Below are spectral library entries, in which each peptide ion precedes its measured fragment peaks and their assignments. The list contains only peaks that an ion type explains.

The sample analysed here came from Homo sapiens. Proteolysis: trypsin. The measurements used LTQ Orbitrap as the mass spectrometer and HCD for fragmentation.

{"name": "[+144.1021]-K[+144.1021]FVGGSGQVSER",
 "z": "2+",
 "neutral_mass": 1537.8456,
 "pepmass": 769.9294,
 "msms": [[876.417,79,"y9"],[819.406,30,"y8"],[760.925,71,"precursor-H2O++"],[663.447,98,"b3"],[635.453,32,"a3"],[536.387,42,"a2"],[525.303,100,"b8++"],[490.267,52,"y4"],[417.311,50,"b1"],[401.202,65,"y8-H2O++"],[391.192,46,"y3"],[175.118,94,"y1"],[158.092,56,"y1-NH3"],[112.086,44,"R-NH3 immonium"]]}
ID confidence: 99%

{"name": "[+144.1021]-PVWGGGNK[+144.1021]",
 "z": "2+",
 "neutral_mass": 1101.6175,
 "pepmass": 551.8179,
 "msms": [[861.471,10,"y7"],[762.404,73,"y6"],[745.379,8,"y6-NH3"],[584.331,10,"b4"],[576.324,88,"y5"],[543.308,17,"precursor-NH3++"],[542.813,7,"precursor-H2O++"],[527.312,12,"b3"],[519.303,35,"y4"],[499.319,16,"a3"],[462.283,20,"y3"],[405.258,19,"y2"],[388.238,13,"y2-NH3"],[341.233,20,"b2"],[313.238,29,"a2"],[291.215,100,"y1"],[242.165,31,"b1"]]}
ID confidence: 99%